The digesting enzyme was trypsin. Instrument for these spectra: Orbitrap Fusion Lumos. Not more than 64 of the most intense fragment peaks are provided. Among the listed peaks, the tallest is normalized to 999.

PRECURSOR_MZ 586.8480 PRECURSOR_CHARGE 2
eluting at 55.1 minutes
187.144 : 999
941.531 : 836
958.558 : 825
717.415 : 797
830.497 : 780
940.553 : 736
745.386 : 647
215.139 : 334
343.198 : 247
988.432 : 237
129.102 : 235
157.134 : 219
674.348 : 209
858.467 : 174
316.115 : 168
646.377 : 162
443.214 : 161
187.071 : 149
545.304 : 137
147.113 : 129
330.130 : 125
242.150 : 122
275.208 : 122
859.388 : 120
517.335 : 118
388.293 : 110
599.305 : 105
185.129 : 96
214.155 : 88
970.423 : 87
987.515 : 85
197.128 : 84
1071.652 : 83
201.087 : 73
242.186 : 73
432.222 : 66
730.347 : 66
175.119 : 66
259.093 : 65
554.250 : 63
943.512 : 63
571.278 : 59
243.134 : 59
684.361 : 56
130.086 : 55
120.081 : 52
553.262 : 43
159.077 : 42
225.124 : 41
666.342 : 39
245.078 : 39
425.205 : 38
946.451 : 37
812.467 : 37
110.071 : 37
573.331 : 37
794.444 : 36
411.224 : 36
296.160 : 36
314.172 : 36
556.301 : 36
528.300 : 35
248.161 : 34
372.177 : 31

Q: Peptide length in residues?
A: Its length is 10 residues.

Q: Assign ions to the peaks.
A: 147.11 y1 +K, 275.21 y2 +K, 388.29 y3 +L, 517.34 y4 +E, 646.38 y5 +E, 717.42 y6 +A, 830.50 y7 +I, 958.56 y8 +Q, 215.14 b2 +TL, 343.20 b3 +Q, 129.10 y1-H2O, 130.09 y1-NH3, 940.55 y8-H2O, 941.53 y8-NH3, 197.13 b2-H2O, 187.14 a2, 157.13 int. IA-CO, 185.13 int. IA, 201.09 int. AE, 214.16 int. LQ-CO, 225.12 int. EL-H2O, 242.15 int. LQ, 242.19 int. LK, 243.13 int. EL, 259.09 int. EE, 296.16 int. IAE-H2O, 314.17 int. IAE, 330.13 int. AEE, 372.18 int. EEL, 443.21 int. IAEE

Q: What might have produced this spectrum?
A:
1. TLQIAEELKK: very high
Likely also present: ADEIAELQER (2+, m/z 587.29): 175.12 y1, 187.07 b2, 316.12 b3, 432.22 y3, 545.30 y4, 674.35 y5, 745.39 y6, 858.47 y7, 987.52 y8